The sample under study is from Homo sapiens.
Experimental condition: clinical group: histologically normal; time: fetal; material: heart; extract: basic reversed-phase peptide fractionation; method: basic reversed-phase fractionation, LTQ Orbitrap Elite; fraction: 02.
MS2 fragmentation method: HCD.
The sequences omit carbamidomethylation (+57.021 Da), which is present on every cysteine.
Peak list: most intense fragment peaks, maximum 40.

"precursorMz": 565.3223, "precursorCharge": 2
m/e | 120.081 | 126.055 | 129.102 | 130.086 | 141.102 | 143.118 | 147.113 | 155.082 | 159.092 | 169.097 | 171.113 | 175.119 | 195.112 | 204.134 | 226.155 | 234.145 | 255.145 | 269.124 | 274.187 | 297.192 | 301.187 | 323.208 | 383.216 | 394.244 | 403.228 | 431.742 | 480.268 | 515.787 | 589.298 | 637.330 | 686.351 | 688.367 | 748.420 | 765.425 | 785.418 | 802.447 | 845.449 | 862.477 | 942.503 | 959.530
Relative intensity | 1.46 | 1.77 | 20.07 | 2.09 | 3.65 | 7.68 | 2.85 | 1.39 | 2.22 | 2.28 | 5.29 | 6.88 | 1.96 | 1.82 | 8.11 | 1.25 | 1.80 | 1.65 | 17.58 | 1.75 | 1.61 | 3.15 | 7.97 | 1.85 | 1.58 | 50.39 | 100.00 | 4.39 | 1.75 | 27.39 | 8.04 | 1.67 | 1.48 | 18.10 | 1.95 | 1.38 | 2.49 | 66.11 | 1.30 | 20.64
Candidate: VAPPKAYEVR
Certainty: almost certain
PTMs: none
Mass error: +0.8 ppm
Bond coverage: 8 of 9
Source protein: All-trans-retinol dehydrogenase [NAD(+)] ADH1B (ADH1B, P00325)
Residues: 29-38
Observed mass: 1128.630 Da
Order taken from the database: A6-Y7
Assigned peaks:
y8++: 480.268
y7: 862.477
y7++: 431.742
y5: 637.330
y8: 959.530
y6: 765.425
y2: 274.187
internal-PK: 226.155
internal-PPKAYE: 686.351
y6++: 383.216
a2: 143.118
y1: 175.119
b2: 171.113
y9++: 515.787
internal-AP-CO: 141.102
internal-PPK: 323.208
y7-NH3: 845.449
internal-AP: 169.097
internal-PP: 195.112
internal-APPK: 394.244
internal-PKAYE: 589.298
internal-PKA: 297.192
internal-PKAYEV: 688.367
y3: 403.228
y8-NH3: 942.503